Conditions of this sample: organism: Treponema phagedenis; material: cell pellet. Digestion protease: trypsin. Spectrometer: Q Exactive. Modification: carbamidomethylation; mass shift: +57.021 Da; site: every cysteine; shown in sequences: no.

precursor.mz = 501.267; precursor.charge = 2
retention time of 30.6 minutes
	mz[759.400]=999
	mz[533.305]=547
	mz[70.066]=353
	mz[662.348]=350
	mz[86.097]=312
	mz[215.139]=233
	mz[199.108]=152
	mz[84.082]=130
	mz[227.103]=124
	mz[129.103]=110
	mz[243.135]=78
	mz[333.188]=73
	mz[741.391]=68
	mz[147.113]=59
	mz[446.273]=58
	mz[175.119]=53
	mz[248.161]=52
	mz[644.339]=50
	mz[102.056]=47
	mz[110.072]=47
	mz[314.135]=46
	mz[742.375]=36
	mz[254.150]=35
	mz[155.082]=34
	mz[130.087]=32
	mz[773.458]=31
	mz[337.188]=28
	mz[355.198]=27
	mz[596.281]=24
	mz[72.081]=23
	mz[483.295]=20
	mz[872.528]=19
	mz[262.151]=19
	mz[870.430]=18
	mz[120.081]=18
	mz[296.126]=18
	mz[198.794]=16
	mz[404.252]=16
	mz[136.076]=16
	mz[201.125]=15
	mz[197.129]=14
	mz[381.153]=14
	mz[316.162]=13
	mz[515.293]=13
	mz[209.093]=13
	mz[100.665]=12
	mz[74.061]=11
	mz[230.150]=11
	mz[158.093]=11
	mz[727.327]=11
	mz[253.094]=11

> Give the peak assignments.
70.066  imm(P)
86.097  imm(L/I)
102.056  imm(E)
158.093  y1-NH3+
175.119  y1+
199.108  int EP-CO
201.125  int SI
209.093  int EP-H2O
215.139  a2+
227.103  int EP
243.135  b2+
262.151  y2+
296.126  int PES-H2O
314.135  int PES
316.162  y3-NH3+
333.188  y3+
446.273  y4+
515.293  y5-H2O+
533.305  y5+
644.339  y6-H2O+
662.348  y6+
741.391  y7-H2O+
742.375  y7-NH3+
759.400  y7+
870.430  y8-H2O+

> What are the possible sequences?
LEPESIASR - secure, 99%

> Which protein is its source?
Methyl-accepting chemotaxis protein (FUT82_16140, A0A0B7GWI5, Treponema phagedenis), residues 252 to 260.

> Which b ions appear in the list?
b2.

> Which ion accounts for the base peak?
For m/z 759.400, the assignment is y7+: the last 7 residues (PESIASR), charge 1+.